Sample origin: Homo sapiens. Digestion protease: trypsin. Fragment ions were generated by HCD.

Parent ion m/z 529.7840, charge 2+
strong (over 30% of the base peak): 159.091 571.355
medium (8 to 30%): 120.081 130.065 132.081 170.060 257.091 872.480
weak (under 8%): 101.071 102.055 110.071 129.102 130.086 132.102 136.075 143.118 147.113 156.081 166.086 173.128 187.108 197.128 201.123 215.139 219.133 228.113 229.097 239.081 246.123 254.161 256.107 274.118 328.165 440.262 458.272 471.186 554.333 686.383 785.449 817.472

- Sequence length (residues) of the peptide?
  9 residues long.

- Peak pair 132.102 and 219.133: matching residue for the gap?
  Delta = 87.031; match: serine (S) (residue mass 87.032).

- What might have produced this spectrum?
  WSVDPRVSI (0.99)

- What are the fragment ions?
  132.10 -> y1, 219.13 -> y2, 571.36 -> y5, 686.38 -> y6, 785.45 -> y7, 872.48 -> y8, 274.12 -> b2, 201.12 -> y2-18, 554.33 -> y5-17, 256.11 -> b2-18, 246.12 -> a2, 187.11 -> SV internal, 254.16 -> PR internal, 440.26 -> PRVS internal, 159.09 -> W immonium

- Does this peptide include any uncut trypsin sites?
  The missed-cleavage count is 1, with no cut after R6.